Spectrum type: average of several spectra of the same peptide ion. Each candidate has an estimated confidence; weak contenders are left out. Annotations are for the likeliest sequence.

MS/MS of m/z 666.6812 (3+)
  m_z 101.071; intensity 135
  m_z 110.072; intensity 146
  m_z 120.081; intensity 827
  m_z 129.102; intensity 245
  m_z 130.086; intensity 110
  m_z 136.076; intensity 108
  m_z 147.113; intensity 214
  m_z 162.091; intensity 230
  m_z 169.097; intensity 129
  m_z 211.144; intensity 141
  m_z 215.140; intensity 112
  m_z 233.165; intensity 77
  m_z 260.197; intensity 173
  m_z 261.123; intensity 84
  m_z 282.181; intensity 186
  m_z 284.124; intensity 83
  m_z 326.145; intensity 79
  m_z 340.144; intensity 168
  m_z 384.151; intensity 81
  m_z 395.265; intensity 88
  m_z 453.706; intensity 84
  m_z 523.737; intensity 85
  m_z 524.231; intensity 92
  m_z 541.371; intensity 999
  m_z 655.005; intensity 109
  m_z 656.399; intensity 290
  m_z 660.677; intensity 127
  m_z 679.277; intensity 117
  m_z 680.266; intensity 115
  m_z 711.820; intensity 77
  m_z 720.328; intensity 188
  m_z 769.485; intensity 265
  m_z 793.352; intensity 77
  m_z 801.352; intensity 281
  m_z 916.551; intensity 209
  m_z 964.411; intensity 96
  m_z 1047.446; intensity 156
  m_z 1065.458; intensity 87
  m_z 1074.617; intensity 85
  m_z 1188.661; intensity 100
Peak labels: 147.113 is y1 +K, 260.197 is y2 +I, 541.371 is y5 +PAL, 656.399 is y6 +D, 769.485 is y7 +L, 916.551 is y8 +F, 1074.617 is y10 +GT, 1188.661 is y11 +N, 129.102 is y1-H2O, 130.086 is y1-NH3, 384.151 is b4-H2O, 679.277 is b7-H2O, 680.266 is b7-NH3, 340.144 is b7-H2O++, 793.352 is b8-NH3, 453.706 is b9-H2O++, 964.411 is b10-NH3, 1065.458 is b11-NH3, 720.328 is b14-H2O++, 101.071 is a1, 660.677 is prec-H2O+++, 169.097 is PA internal, 282.181 is PAL internal, 284.124 is DPA internal, 395.265 is PALI internal, 110.072 is imm H, 120.081 is imm F
Hits:
  QGTDTGHLNGTFLDPALIK (confidence 90%)
Modified residues: none
Elemental formula: C88H140N24O29
Monoisotopic mass: 1997.0218 Da
Bonds covered: 8 of 18
Order taken from the database: Q1-L8, G10-T11, P15-L17

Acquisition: organism=Escherichia coli. Fragmentation | HCD.